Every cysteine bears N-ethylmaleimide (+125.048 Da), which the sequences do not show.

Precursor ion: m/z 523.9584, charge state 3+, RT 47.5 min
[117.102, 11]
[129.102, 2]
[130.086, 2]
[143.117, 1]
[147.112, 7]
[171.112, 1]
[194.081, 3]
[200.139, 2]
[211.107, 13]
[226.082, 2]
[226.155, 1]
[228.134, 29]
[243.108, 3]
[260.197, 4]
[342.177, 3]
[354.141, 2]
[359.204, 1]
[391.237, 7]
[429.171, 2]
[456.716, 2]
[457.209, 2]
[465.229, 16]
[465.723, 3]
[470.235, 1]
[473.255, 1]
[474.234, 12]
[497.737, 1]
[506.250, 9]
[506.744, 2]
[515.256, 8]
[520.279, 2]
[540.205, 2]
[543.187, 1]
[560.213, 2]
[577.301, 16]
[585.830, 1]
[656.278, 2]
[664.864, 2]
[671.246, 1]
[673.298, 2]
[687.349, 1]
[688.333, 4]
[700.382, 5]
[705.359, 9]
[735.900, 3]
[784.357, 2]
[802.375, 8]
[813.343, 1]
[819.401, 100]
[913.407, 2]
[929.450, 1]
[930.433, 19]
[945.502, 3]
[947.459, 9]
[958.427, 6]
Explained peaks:
147.11  y1
945.50  y8
473.26  y8++
585.83  y10++
664.86  y12++
700.38  y13++
735.90  y14++
171.11  b2
129.10  y1-H2O
130.09  y1-NH3
143.12  a2
Possible sequences:
1. VAASAPKPPQFSLEK	0.90
Monoisotopic mass: 1568.8562 Da
Explained intensity: 8%
Backbone bonds with an ion: 6 of 14
Measured neutral mass: 1568.853 Da

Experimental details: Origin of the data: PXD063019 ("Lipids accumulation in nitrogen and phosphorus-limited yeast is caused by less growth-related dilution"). Species listed for the study: Yarrowia lipolytica and Rhodotorula toruloides. The sample: strain: IFO0880; material: cells; method: label-free data-dependent acquisition, Orbitrap Fusion Lumos. Proteins were subjected to digestion with trypsin. The spectra were recorded with HCD fragmentation.